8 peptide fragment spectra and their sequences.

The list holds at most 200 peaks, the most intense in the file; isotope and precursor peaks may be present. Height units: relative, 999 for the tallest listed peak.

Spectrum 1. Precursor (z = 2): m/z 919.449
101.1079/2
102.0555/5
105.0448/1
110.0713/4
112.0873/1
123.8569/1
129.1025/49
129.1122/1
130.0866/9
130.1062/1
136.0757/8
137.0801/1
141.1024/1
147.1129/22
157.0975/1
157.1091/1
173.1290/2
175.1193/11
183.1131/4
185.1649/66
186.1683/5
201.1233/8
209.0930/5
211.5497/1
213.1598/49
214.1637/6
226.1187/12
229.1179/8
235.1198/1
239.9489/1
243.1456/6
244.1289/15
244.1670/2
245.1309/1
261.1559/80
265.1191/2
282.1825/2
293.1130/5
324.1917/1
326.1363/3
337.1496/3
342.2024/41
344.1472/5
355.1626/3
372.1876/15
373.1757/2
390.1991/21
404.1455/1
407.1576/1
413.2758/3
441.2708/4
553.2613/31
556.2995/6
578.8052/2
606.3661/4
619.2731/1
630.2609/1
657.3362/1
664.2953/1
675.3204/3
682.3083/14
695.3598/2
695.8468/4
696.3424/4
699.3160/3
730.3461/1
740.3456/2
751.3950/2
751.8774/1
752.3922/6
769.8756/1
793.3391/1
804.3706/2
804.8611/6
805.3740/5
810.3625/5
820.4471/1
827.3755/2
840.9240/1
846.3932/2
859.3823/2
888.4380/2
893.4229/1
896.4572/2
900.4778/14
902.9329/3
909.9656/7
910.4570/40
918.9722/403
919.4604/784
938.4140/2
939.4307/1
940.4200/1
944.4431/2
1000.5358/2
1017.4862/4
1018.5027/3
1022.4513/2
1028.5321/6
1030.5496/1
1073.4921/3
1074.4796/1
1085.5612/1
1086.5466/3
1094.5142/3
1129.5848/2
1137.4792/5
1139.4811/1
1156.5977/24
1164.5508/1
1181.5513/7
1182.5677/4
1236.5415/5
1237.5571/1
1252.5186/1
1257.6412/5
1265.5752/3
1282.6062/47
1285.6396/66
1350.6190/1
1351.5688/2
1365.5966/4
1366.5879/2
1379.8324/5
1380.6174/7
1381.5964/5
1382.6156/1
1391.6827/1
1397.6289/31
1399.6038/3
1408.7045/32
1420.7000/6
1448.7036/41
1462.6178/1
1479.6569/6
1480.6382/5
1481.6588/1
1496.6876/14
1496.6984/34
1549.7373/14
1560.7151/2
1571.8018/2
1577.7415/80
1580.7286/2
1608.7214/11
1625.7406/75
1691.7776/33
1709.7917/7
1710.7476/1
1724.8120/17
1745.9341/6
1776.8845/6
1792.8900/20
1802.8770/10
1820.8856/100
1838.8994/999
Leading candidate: LVEVDTSRQQEYENK
Confidence in the match: 0.99
Modified residues: none; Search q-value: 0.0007; Precursor neutral mass: 1836.883 Da
Peak labels: y1 147.11, y2 261.16, y3 390.20, y4 553.26, y5 682.31, y6 810.36, y7 938.41, y8 1094.51, y9 1181.55, y10 1282.61, y11 1397.63, y11++ 699.32, y12 1496.70, y13 1625.74, y14 1724.81, b2 213.16, b3 342.20, b4 441.27, b5 556.30, b8 900.48, b9 1028.53, b10 1156.60, b10++ 578.81, b11 1285.64, b12 1448.70, b13 1577.74, b14 1691.78, b14++ 846.39, y1-H2O 129.10, y1-NH3 130.09, y2-H2O 243.15, y2-NH3 244.13, y3-H2O 372.19, y3-NH3 373.18, y5-H2O 664.30, y6-NH3 793.34, y10-NH3 1265.58, y12-NH3++ 740.35, y13-NH3 1608.72, y13-H2O++ 804.37, y13-NH3++ 804.86, b3-H2O 324.19, b13-NH3 1560.72, a2 185.16, a4 413.28, a9 1000.54, a11 1257.64, a12 1420.70, int VE-CO 201.12, int VE 229.12, int EY-CO 265.12, int EY 293.11, int EVD-H2O 326.14, int EVD 344.15, int YEN 407.16, imm(K) 101.11, imm(E) 102.06, imm(R-NH3) 112.09, imm(R) 129.11, imm(Y) 136.08, y1-H2O iso1 130.11, imm(Y) iso1 137.08, a2 iso1 186.17, b2 iso1 214.16, y2-NH3 iso1 245.13

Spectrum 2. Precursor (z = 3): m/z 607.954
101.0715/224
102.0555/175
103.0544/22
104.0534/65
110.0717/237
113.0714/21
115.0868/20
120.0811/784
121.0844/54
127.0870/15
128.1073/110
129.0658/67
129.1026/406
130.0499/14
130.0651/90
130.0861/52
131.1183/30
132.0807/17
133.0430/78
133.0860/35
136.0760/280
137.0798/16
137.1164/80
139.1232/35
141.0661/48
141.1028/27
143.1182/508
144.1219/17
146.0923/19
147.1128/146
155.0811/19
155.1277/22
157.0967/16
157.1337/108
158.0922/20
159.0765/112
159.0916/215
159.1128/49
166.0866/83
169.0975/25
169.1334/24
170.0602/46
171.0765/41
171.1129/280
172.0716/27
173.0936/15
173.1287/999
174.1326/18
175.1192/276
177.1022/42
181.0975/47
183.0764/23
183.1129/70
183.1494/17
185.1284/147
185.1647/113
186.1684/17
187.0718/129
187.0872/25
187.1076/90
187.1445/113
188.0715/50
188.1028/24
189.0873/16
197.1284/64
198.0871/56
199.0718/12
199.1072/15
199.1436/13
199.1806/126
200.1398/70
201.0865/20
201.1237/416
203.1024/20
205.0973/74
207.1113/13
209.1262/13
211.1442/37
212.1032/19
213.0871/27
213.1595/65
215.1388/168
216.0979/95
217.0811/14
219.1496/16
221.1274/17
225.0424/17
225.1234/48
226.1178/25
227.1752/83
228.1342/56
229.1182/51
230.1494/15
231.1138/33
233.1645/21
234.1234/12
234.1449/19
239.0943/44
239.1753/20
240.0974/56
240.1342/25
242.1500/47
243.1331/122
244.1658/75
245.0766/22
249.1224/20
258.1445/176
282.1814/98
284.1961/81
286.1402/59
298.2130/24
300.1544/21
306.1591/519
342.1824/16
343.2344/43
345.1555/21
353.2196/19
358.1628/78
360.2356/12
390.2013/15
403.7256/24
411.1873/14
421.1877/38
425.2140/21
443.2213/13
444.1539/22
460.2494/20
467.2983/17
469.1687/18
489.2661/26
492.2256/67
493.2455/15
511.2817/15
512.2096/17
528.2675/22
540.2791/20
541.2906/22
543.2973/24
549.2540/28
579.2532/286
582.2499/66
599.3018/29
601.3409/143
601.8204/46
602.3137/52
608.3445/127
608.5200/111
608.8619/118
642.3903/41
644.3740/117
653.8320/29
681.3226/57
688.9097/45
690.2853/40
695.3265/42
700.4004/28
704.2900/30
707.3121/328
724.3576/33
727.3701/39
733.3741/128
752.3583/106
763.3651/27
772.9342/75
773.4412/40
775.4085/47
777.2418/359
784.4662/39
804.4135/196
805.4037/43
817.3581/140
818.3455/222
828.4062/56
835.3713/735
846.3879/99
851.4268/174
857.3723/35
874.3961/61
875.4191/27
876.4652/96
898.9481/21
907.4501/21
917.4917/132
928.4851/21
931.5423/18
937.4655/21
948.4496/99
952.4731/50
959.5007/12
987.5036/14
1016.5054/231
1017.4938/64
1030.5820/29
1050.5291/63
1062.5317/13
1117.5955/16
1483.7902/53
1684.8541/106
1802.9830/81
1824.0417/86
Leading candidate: GLLEDMNTIQQSADMR
Confidence in the match: 0.99
Modified residues: none; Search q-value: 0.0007; Precursor neutral mass: 1820.840 Da
Peak labels: y1 175.12, y2 306.16, y3 421.19, y4 492.23, y5 579.25, y6 707.31, y7 835.37, y8 948.45, b2 171.11, b3 284.20, b5 528.27, b8 874.40, y1-NH3 158.09, y6-NH3 690.29, y6-H2O++ 345.16, y7-H2O 817.36, y7-NH3 818.35, b8-NH3 857.37, a2 143.12, int LED 358.16, imm(Q) 101.07, imm(E) 102.06, imm(M) 104.05, a2 iso1 144.12

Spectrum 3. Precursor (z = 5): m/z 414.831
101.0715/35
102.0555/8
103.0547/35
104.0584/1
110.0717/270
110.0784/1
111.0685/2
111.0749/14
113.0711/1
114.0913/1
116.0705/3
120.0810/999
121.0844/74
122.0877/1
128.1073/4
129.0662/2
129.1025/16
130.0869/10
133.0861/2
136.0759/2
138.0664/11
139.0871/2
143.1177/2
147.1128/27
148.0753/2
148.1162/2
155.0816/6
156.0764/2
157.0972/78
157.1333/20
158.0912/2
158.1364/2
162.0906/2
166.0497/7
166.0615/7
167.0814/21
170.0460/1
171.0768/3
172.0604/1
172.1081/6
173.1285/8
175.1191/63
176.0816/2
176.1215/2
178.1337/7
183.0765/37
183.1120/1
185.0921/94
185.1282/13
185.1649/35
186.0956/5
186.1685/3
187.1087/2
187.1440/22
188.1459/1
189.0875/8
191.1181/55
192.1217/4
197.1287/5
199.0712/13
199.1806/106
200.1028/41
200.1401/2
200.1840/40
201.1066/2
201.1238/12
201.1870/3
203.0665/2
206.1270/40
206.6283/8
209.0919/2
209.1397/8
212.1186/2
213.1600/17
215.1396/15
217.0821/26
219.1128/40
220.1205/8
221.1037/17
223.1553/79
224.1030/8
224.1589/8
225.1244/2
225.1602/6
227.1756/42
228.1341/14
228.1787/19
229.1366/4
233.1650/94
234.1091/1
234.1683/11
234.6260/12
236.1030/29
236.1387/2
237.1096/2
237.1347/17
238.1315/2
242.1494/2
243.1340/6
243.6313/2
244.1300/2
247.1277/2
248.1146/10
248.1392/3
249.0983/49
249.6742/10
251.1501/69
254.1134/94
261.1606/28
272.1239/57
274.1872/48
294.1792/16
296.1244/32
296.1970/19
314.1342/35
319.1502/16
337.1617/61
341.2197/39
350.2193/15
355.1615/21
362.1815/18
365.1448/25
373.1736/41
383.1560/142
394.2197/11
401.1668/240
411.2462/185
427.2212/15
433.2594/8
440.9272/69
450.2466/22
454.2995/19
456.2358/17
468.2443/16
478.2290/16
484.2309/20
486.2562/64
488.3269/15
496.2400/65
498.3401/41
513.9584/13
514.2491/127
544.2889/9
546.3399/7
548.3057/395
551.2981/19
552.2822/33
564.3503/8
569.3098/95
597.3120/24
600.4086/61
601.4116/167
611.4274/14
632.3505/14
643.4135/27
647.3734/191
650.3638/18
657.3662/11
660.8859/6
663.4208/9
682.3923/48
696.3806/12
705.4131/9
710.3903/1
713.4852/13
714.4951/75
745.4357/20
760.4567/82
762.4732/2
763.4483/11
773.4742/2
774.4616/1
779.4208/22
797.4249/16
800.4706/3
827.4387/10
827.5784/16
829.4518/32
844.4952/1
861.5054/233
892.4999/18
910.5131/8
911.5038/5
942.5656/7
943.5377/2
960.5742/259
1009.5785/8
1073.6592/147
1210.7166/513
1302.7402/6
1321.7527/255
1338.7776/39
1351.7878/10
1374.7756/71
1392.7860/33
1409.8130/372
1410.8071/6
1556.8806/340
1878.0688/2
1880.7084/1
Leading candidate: SPSELFAQHIVTIVHHVR
Confidence in the match: 0.99
Modified residues: none; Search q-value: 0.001; Precursor neutral mass: 2069.119 Da
Peak labels: y1 175.12, y2 274.19, y3 411.25, y3++ 206.13, y4 548.31, y5 647.37, y6 760.46, y7 861.51, y8 960.57, y9 1073.66, y10 1210.72, y11 1338.78, y12 1409.81, y12++ 705.41, y13 1556.88, b2 185.09, b3 272.12, b4 401.17, b5 514.25, y1-NH3 158.09, y3-NH3 394.22, y8-H2O 942.57, y11-NH3 1321.75, y11-H2O++ 660.89, y12-NH3 1392.79, b2-H2O 167.08, b3-H2O 254.11, b4-H2O 383.16, b5-H2O 496.24, a2 157.10, a3 244.13, a4 373.17, a5 486.26, int AQ-CO 172.11, int VT-CO 173.13, int VT-H2O 183.11, int IV-CO 185.16, int TI-CO 187.14, int SE-CO 189.09, int FA-CO 191.12, int TI-H2O 197.13, int SE-H2O 199.07, int AQ 200.10, int VT 201.12, int VH-CO 209.14, int IV 213.16, int TI 215.14, int SE 217.08, int FA 219.11, int HI-CO 223.16, int EL-H2O 225.12, int LF-CO 233.17, int VH 237.13, int EL 243.13, int HI 251.15, int LF 261.16, int PSE-H2O 296.12, int PSE 314.13, int AQH 337.16, int HIV 350.22, int PSEL 427.22, int AQHI 450.25, int FAQH 484.23, imm(Q) 101.07, imm(E) 102.06, imm(H) 110.07, imm(F) 120.08, imm(H) iso1 111.07, imm(F) iso1 121.08, imm(F) iso2 122.09, y1 iso1 176.12, b2 iso1 186.10, int IV-CO iso1 186.17, int TI-CO iso1 188.15, int FA-CO iso1 192.12, int AQ iso1 201.11, y3++ iso1 206.63, int HI-CO iso1 224.16, int LF-CO iso1 234.17, y12 iso1 1410.81

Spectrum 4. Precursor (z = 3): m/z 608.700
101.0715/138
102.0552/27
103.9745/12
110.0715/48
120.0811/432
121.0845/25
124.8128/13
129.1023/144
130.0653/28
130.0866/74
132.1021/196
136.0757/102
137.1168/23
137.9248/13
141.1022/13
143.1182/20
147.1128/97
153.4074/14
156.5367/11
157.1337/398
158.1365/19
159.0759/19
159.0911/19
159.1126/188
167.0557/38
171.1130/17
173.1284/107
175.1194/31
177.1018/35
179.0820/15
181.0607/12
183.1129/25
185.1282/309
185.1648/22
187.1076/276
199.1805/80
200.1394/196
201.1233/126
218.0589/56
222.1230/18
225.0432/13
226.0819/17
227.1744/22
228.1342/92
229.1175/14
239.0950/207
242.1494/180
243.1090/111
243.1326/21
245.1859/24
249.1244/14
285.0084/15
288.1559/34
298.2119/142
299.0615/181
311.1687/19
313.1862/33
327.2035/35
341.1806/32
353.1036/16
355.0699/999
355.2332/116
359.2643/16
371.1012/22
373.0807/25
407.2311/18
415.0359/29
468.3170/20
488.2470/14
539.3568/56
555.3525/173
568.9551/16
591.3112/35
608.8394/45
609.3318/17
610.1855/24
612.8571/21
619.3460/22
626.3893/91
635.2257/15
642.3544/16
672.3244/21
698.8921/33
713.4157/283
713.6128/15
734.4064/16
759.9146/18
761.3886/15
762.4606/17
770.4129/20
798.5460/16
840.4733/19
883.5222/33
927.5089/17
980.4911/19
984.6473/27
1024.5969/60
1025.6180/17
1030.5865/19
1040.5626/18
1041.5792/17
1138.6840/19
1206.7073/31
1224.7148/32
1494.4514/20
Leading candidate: AIILQLEKDISIQNLL
Confidence in the match: 0.90
Modified residues: none; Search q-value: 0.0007; Precursor neutral mass: 1823.078 Da
Peak labels: y1 132.10, y2 245.19, b2 185.13, b3 298.21, b5 539.36, b9 1024.60, b11 1224.71, b11++ 612.86, y2-H2O 227.17, y12-NH3++ 698.89, b11-H2O 1206.71, a2 157.13, imm(Q) 101.07, imm(E) 102.06, a2 iso1 158.14

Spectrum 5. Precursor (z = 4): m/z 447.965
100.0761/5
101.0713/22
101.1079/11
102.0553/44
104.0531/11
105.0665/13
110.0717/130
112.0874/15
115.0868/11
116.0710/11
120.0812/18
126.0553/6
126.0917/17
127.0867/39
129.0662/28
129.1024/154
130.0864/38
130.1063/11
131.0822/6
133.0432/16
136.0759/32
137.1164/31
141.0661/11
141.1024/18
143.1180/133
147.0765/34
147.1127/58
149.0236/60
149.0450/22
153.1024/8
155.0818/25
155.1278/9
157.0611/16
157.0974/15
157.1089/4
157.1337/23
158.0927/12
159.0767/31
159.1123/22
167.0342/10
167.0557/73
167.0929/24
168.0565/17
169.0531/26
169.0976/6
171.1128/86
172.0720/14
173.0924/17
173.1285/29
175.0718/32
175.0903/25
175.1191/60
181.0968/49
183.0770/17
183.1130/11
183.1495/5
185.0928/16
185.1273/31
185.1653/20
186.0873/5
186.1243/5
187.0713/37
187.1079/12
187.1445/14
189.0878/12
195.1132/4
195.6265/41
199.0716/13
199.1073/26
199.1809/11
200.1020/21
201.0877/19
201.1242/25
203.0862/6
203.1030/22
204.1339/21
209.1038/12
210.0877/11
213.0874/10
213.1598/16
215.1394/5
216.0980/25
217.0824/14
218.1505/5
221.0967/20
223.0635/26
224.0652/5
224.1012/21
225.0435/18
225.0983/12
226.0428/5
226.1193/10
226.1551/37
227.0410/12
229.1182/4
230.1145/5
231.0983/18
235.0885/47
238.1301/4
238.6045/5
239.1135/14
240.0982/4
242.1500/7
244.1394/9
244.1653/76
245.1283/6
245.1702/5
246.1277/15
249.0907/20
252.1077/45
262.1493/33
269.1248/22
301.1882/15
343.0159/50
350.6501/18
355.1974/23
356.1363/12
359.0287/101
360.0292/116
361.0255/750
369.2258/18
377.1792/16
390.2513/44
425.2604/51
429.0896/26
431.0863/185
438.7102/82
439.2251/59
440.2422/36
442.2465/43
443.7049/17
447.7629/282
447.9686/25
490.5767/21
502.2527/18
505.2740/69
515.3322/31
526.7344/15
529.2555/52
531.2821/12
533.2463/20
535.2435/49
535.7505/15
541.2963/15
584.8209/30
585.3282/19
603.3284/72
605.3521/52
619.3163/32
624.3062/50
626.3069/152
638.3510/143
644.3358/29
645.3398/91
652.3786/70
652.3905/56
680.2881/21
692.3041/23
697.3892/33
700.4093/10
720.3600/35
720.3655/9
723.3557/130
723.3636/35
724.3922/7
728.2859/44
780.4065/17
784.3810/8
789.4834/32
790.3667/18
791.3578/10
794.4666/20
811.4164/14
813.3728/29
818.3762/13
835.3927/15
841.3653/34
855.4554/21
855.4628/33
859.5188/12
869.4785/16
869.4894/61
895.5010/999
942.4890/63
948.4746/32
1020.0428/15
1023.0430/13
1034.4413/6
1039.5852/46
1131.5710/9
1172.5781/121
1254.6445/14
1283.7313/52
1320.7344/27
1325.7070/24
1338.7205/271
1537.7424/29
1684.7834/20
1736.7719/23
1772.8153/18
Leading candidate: NHSHDHLLDTNDSRK
Confidence in the match: 0.90
Modified residues: none; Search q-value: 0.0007; Precursor neutral mass: 1787.831 Da
Peak labels: y1 147.11, y3 390.25, y3++ 195.63, y4 505.27, y4+++ 169.10, y5 619.32, y6 720.36, y7 835.39, y8 948.47, y9++ 531.28, y13 1537.74, b2 252.11, b4++ 238.60, b6 728.29, b7 841.37, b9++ 535.24, y1-H2O 129.10, y1-NH3 130.09, b6-NH3++ 356.14, b9-NH3++ 526.73, a7 813.37, p-NH3++++ 443.70, imm(K) 101.11, imm(H) 110.07, imm(R-NH3) 112.09, y1-H2O iso1 130.11

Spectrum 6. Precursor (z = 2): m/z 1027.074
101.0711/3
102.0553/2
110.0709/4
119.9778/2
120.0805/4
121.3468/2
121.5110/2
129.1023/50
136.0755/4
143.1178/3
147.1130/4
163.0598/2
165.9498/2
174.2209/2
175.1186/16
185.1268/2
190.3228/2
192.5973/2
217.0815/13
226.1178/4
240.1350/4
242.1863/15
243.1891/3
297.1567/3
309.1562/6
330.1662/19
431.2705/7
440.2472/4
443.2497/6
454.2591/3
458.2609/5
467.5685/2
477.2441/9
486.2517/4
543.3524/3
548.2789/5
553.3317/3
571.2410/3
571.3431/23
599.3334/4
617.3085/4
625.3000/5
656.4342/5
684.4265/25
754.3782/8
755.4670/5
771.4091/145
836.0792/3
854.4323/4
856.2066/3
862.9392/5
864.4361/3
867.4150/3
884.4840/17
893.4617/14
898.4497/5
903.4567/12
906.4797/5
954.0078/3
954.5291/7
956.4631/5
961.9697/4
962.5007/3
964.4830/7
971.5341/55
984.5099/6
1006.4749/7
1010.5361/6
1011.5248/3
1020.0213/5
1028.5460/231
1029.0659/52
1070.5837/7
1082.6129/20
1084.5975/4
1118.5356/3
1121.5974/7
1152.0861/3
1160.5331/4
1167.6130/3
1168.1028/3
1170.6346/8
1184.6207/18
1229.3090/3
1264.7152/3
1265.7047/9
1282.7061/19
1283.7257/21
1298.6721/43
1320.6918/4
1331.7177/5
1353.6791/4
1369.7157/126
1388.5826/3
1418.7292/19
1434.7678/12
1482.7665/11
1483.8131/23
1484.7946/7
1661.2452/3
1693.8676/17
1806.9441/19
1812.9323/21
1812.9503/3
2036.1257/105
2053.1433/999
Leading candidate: LKSELIANNVSLPGGEQRK
Confidence in the match: 0.90
Modified residues: none; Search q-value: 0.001; Precursor neutral mass: 2052.133 Da
Peak labels: y1 147.11, y3 431.27, y7 771.41, y8 884.48, y9 971.53, y10 1070.58, y11 1184.62, y12 1298.67, y13 1369.72, y17++ 906.48, b2 242.19, b4 458.26, b5 571.34, b6 684.43, b7 755.47, b10 1082.61, b18++ 954.01, y1-H2O 129.10, y5-H2O 599.33, y7-NH3 754.38, y11-NH3 1167.61, b4-H2O 440.25, b5-H2O 553.33, b12-H2O 1264.72, b12-NH3 1265.70, a6 656.43, p 2053.14, int SEL 330.17, int SELI 443.25, int PGGEQR 625.30, imm(Q) 101.07, imm(E) 102.06, b2 iso1 243.19

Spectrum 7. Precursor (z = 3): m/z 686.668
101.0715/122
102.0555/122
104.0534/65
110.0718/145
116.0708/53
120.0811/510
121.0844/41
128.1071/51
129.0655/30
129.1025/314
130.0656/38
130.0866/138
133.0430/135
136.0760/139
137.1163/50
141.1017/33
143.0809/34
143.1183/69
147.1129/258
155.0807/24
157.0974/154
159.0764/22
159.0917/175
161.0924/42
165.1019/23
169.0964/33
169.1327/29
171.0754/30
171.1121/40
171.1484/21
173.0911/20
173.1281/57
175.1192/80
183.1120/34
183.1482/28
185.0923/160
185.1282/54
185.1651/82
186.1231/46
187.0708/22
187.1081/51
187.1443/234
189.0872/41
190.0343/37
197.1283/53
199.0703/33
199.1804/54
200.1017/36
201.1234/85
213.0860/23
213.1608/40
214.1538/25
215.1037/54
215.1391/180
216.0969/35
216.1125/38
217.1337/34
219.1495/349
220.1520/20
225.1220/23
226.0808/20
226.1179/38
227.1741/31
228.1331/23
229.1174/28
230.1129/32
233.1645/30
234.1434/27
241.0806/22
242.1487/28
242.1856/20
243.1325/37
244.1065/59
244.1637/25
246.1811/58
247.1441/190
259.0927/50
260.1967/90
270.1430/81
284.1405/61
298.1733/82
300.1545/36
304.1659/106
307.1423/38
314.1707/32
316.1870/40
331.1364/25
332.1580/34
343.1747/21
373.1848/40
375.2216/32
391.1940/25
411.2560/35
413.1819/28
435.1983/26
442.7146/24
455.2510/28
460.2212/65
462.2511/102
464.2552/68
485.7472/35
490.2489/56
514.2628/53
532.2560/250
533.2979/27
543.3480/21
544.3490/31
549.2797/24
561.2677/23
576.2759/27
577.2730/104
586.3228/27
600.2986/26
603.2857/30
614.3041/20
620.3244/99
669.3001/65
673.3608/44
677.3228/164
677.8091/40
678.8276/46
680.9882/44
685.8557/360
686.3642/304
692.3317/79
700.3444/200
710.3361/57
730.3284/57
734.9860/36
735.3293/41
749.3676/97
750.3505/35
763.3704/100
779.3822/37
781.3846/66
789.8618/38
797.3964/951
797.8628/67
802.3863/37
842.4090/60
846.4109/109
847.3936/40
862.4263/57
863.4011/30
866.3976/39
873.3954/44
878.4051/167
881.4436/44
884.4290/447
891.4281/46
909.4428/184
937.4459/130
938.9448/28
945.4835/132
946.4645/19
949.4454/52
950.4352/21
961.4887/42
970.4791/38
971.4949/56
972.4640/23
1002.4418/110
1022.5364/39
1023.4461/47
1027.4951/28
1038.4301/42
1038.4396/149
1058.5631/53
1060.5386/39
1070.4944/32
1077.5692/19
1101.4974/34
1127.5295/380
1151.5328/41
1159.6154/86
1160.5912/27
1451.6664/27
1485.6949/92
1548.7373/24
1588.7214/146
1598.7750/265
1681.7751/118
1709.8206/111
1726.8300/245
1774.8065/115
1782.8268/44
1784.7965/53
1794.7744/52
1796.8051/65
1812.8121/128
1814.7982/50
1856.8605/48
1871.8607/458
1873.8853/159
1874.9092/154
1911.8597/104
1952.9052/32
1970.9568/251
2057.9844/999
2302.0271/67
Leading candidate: SPFQLENHRPC(+57.02)LDSMVK
Confidence in the match: 0.99
Modified residues: carbamidomethylation on C11; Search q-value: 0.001; Precursor neutral mass: 2056.982 Da
Peak labels: y1 147.11, y2 246.18, y4 464.26, y8 949.45, y11++ 678.83, y12 1485.69, y13 1598.78, y14 1726.83, y15 1873.89, y15++ 937.45, y16 1970.96, b2 185.09, b3 332.16, b4 460.22, b13++ 797.86, b14 1681.78, b15 1812.81, b16 1911.86, y1-H2O 129.10, y1-NH3 130.09, y5-H2O 561.27, y14-NH3 1709.82, y15-NH3 1856.86, a2 157.10, a3 304.17, p-NH3+++ 680.99, p 2057.98, int PFQ 373.18, imm(Q) 101.07, imm(E) 102.06, imm(M) 104.05, imm(H) 110.07, imm(F) 120.08, imm(C(cam)) 133.04, imm(F) iso1 121.08

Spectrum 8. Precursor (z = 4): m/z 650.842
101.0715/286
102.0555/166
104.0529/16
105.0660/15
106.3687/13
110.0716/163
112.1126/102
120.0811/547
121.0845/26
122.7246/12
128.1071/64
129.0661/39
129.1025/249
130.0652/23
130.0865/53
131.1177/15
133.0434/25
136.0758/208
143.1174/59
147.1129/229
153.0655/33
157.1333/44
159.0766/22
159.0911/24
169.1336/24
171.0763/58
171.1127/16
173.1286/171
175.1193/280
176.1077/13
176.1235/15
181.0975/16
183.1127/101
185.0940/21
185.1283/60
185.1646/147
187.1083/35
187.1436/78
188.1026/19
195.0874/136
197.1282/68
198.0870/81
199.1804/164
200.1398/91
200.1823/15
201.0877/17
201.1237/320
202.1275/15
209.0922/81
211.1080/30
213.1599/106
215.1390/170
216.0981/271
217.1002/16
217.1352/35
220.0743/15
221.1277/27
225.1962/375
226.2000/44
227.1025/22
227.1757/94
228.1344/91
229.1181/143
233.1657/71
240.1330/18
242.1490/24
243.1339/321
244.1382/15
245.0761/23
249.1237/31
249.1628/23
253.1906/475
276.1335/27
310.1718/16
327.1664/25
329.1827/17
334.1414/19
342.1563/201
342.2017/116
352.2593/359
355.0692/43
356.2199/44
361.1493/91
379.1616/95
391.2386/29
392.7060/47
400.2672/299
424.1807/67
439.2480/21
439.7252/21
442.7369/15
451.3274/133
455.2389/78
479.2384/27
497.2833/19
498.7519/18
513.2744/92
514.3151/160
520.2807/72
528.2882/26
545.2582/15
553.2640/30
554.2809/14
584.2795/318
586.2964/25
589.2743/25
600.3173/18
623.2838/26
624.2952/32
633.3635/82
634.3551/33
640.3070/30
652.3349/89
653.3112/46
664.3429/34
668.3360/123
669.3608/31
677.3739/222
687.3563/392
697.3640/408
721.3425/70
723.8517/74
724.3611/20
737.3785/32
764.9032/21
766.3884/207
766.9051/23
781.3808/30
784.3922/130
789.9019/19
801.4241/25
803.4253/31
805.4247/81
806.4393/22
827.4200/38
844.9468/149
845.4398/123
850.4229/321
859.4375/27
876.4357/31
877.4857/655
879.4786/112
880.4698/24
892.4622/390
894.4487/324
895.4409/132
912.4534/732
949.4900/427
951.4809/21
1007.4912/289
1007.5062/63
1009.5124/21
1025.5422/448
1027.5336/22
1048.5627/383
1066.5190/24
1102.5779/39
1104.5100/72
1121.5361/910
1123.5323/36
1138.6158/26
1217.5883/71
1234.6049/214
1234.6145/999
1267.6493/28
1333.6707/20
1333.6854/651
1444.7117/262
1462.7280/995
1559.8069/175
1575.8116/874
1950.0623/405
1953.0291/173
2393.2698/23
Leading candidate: GHFLELSQLLEVLNDSQYNPKR
Confidence in the match: 0.98
Modified residues: none; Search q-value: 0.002; Precursor neutral mass: 2599.339 Da
Peak labels: y1 175.12, y3 400.27, y4 514.32, y5 677.37, y6 805.42, y7 892.46, y8 1007.49, y9 1121.54, y10 1234.61, y11 1333.69, y12 1462.73, y13 1575.81, y14++ 844.95, b2 195.09, b3 342.16, b4 455.24, b5 584.28, b6 697.36, b7 784.39, b7++ 392.71, b8 912.45, b9 1025.54, b9++ 513.27, b10 1138.62, y4-NH3 497.28, y9-NH3 1104.51, y10-NH3 1217.59, y12-H2O 1444.71, b7-H2O 766.39, b8-H2O 894.45, b8-NH3 895.44, int LS-CO 173.13, int LS-H2O 183.11, int VL-CO 185.16, int SQ-CO 188.10, int SQ-H2O 198.09, int LL-CO 199.18, int LN-CO 200.14, int LS 201.12, int EV-H2O 211.11, int VL 213.16, int LE-CO 215.14, int SQ 216.10, int LL 227.18, int LN 228.13, int EV 229.12, int QL 242.15, int LE 243.13, int LSQ 329.18, int LEV 342.20, int LEL 356.22, int SQY-H2O 361.15, int SQY 379.16, imm(Q) 101.07, imm(E) 102.06, imm(H) 110.07, imm(F) 120.08, imm(Y) 136.08, imm(F) iso1 121.08, y1 iso1 176.12, int LL-CO iso1 200.18, int LS iso1 202.13, int SQ iso1 217.10, int LE iso1 244.14

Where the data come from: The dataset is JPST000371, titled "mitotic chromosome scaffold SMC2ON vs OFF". Organism of origin: Gallus gallus. The study compares the protein composition of mitotic chromosome scaffolds from chicken cells with the condensin subunit SMC2 switched on or off. It uses SILAC labelling so that both conditions are mixed and quantified within the same runs. Digested with trypsin. Instrument used: LTQ Orbitrap Velos.